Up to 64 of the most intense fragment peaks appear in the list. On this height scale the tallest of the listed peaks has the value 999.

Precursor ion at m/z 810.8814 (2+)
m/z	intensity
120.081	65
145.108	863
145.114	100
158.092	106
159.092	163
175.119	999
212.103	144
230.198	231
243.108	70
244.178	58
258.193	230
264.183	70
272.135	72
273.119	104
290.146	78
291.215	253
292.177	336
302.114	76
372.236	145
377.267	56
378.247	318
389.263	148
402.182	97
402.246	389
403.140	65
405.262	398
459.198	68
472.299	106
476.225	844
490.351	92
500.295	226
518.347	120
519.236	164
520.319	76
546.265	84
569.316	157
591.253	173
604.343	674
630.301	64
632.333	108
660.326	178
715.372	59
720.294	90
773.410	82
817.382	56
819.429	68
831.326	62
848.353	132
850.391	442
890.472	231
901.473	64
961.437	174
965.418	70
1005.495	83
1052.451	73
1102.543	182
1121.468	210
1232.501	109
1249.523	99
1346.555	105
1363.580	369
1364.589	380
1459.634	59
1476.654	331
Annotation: 175.119 = y1, 145.108 = cleaved tag, 476.225 = y3, 1364.589 = y10 M+1, 1363.580 = y10, 230.198 = a1, 258.193 = b1, 500.295 = b3, 1121.468 = y8, 660.326 = b4, 961.437 = y7, 591.253 = y4, 159.092 = immonium W, 372.236 = b2, 848.353 = y6, 1232.501 = y9-NH3, 632.333 = a4, 158.092 = y1-NH3, 472.299 = a3, 1346.555 = y10-NH3, 273.119 = y2-NH3, 1249.523 = y9, 402.182 = internal-QC[+57.0215]L, 720.294 = y5, 773.410 = b5, 290.146 = y2, 302.114 = internal-DW, 272.135 = y2-H2O, 243.108 = internal-NQ, 459.198 = y3-NH3, 403.140 = internal-NQC[+57.0215], 901.473 = b6, 831.326 = y6-NH3
Interpretation: [+144.1021]-LNQC[+57.0215]LQEDWDR
Confidence: almost certain, 99%
Other candidates: none
PTMs: an iTRAQ 4-plex tag on the N-terminus and carbamidomethylation on C4
Molecular formula: C65[13C]3H105N20[15N]O23S
Monoisotopic mass: 1619.7484 Da
Backbone bonds with an ion: 10 of 10
Taxon: Mus musculus

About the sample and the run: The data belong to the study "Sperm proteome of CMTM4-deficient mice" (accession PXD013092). Source organism: Mus musculus. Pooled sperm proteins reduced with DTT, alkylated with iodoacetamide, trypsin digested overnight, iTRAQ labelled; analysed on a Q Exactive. Sample conditions: material: sperm; itraq mix: Cmtm4 knockout and wild type. Enzyme used for proteolysis: trypsin. The peptides were measured on Q Exactive.